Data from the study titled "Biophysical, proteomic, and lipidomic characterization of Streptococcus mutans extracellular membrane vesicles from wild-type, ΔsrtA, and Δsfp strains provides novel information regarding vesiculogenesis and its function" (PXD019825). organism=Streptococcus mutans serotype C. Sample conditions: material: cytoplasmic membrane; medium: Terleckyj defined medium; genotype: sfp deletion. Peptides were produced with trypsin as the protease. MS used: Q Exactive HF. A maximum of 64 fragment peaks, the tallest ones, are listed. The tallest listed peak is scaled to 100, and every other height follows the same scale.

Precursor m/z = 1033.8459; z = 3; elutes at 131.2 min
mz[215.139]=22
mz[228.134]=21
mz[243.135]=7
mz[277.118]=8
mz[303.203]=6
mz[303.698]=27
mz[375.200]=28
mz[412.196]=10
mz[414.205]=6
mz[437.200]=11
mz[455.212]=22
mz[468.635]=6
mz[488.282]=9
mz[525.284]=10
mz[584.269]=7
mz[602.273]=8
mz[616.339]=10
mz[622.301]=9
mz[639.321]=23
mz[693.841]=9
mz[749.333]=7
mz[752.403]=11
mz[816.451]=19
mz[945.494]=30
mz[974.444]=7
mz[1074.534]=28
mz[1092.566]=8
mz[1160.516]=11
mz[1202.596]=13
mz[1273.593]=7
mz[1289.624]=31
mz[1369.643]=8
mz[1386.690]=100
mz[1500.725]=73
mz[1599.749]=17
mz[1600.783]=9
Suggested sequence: EIETFEPGAWINLVNPSQEESLQIAER - 99%
Molecular formula: C137H211N35O47; Monoisotopic mass: 3098.5197 Da; Mass error: -1.2 ppm; Bond coverage: 15 of 26; From protein: Magnesium transporter CorA family protein (IGS65_009190, A0AAX1K2B5); Location: 14-40; Protein's organism: Streptococcus mutans; Residues the ladder does not order: E1-I2, E3-E6, P7-A9, N12-L13, V14-N15, S21-L22, A25-R27
Fragment annotation:
375.20	y3
488.28	y4
616.34	y5
816.45	y7
945.49	y8
1074.53	y9
1202.60	y10
1289.62	y11
1386.69	y12
693.84	y12²⁺
243.14	b2
749.33	b6
974.44	b9
1160.52	b10
1273.59	b11
1500.73	b13
455.21	b4-H2O
602.27	b5-H2O
1369.64	b12-H2O
215.14	a2
228.13	IN internal
277.12	FE internal
412.20	PGAW internal
639.32	PGAWIN internal